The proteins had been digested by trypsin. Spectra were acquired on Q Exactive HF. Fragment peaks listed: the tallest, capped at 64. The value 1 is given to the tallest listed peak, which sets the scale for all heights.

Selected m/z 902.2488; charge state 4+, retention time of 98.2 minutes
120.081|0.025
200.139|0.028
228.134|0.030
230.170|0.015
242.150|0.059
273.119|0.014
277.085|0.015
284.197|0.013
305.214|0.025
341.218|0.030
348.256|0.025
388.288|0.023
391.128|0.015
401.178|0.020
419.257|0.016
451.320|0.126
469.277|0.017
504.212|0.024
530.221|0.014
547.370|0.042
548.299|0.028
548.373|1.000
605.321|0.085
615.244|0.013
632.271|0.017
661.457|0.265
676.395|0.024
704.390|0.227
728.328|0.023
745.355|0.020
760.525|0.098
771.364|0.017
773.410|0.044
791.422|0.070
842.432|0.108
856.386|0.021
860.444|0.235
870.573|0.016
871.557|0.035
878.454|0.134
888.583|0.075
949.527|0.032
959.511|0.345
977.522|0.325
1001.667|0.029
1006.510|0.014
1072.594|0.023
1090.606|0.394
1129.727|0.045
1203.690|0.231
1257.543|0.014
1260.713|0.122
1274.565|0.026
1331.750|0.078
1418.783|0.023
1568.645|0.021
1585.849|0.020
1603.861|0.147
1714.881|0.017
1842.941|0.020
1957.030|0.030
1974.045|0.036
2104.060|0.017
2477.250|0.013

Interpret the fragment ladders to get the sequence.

Precursor at m/z 902.2488 and 4+, hence neutral mass 3604.966 Da.

y series, C-terminal residue first, counted from water plus a proton (19.018):
y1 451.320: +432.302 = K(+304.21)
y2 548.373: +97.053 = P
y3 661.457: +113.084 = L/I
y4 760.525: +99.068 = V
y5 888.583: +128.058 = Q
y6 1001.667: +113.084 = L/I
y? 1129.727: +128.060 = a gap that may be Q, or A + G (this step gives no order)
Step from the last y ion to MH+: 2476.25 = an open gap

We read the b series from the N-terminus, starting from a proton (1.007):
b1 419.257: +418.250 = N with the terminal +304.21
b2 548.299: +129.042 = E
b3 605.321: +57.022 = G
b4 704.390: +99.069 = V
b5 791.422: +87.032 = S
b6 878.454: +87.032 = S
b7 977.522: +99.068 = V
b8 1090.606: +113.084 = L/I
b9 1203.690: +113.084 = L/I
b10 1260.713: +57.023 = G
b11 1331.750: +71.037 = A
b12 1418.783: +87.033 = S
b14 1603.861: +185.078 = a gap that may be A + N, or G + Q (this step gives no order)
b? 1974.045: +370.184 = an open gap
b? 2477.250: +503.205 = an open gap

These steps get as far as (+304.21)-NEGVSSVLLGAS<gap 185.078><gap 370.184><gap 503.205><gap 128.060>LQVLPK(+304.21), leaving the gaps open. I and L are not distinguished.

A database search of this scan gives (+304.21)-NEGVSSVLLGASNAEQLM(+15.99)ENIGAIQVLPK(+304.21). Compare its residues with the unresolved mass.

Gap 185.078 -> NA (185.080)
Gap 370.184 -> EQL (370.185)
Gap 503.205 -> M(+15.99)ENI (503.205)
Gap 128.060 -> GA (128.059)
The whole peptide comes to 3604.963 Da, against 3604.966 measured.

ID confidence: confident, 99%
Identified fragments:
- y1, 451.32
- y2, 548.37
- y3, 661.46
- y4, 760.53
- y5, 888.58
- y6, 1001.67
- y8, 1129.73
- b1, 419.26
- b2, 548.30
- b3, 605.32
- b4, 704.39
- b5, 791.42
- b6, 878.45
- b7, 977.52
- b8, 1090.61
- b9, 1203.69
- b10, 1260.71
- b11, 1331.75
- b12, 1418.78
- b14, 1603.86
- b17, 1974.05
- b21, 2477.25
- y5-17, 871.56
- b5-18, 773.41
- b6-18, 860.44
- b7-18, 959.51
- b8-18, 1072.59
- b14-18, 1585.85
- b15-18, 1714.88
- b16-18, 1842.94
- b17-17, 1957.03
- b18-17, 2104.06
- a4, 676.40
- a7, 949.53
- int. NI-28, 200.14
- int. NI, 228.13
- int. QL, 242.15
- int. ASN, 273.12
- int. M(+15.99)E, 277.09
- int. LLG, 284.20
- int. IQV, 341.22
- int. M(+15.99)EN, 391.13
- int. LM(+15.99)EN, 504.21
- intact tag, 305.21